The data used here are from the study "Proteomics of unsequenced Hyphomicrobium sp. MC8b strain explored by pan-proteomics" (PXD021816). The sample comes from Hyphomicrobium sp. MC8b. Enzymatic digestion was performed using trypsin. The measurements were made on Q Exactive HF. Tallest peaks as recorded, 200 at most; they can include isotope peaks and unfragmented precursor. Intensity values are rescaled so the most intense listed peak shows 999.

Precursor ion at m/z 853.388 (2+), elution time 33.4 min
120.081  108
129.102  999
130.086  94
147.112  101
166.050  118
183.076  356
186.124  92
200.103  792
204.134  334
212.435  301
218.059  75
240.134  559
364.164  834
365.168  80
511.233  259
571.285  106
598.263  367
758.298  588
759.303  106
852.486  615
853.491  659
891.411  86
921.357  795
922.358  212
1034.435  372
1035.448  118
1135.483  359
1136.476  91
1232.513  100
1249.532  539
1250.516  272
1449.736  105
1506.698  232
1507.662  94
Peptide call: AQEKNTLYC(+57.02)SFC(+57.02)GK (confident, 99%)
Formula: C72H112N20O24S2; Calculated mass: 1704.7600 Da; Bonds covered: 11 of 13; Order not shown by the fragments: A1-Q2, E3-K4
Assignments: 120.081 (imm. F), 129.102 (y1-H2O+), 130.086 (y1-NH3+), 147.112 (y1+), 183.076 (b2-NH3+), 186.124 (y2-H2O+), 200.103 (b2+), 204.134 (y2+), 218.059 (int(C(+57.02)G)), 364.164 (y3+), 365.168 (y3+ 13C), 511.233 (y4+), 571.285 (b5+), 598.263 (y5+), 758.298 (y6+), 759.303 (y6+ 13C), 921.357 (y7+), 922.358 (y7+ 13C), 1034.435 (y8+), 1035.448 (y8+ 13C), 1135.483 (y9+), 1232.513 (y10-NH3+), 1249.532 (y10+)